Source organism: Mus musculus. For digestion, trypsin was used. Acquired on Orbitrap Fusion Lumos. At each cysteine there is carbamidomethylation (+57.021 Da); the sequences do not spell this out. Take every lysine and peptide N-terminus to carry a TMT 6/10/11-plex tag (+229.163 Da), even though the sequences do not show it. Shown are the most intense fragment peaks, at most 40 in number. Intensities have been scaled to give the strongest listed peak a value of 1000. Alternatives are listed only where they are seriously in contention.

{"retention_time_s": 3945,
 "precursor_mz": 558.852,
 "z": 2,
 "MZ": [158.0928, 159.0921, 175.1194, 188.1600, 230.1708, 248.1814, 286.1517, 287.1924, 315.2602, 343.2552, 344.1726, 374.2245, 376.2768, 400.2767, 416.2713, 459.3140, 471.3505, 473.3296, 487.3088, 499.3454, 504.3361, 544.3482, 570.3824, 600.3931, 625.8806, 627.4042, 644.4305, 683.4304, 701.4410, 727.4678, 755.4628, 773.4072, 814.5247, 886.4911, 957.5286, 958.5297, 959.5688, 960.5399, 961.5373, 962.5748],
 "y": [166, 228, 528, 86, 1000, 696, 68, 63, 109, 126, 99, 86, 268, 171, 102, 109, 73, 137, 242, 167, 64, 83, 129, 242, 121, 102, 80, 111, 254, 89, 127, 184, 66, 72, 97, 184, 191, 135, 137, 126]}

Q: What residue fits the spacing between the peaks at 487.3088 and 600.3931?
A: For a gap of 113.0843, the match is leucine or isoleucine (L/I), with residue mass 113.0841.

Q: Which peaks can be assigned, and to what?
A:
230.1708 tag ion
175.1194 y(1)
701.4410 b(5)
487.3088 b(3)
600.3931 b(4)
158.0928 y(1)-NH3
683.4304 b(5)-H2O
459.3140 a(3)
374.2245 b(2)
286.1517 y(2)-NH3
814.5247 b(6)
287.1924 b(1)

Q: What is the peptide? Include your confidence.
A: GSLLTLQR
Conf.: secure, 99%

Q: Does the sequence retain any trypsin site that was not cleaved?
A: No site was missed.

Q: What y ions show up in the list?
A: y1.

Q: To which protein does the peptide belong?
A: Aspartyl/asparaginyl beta-hydroxylase (Asph, Q8BSY0), residues 421 to 428.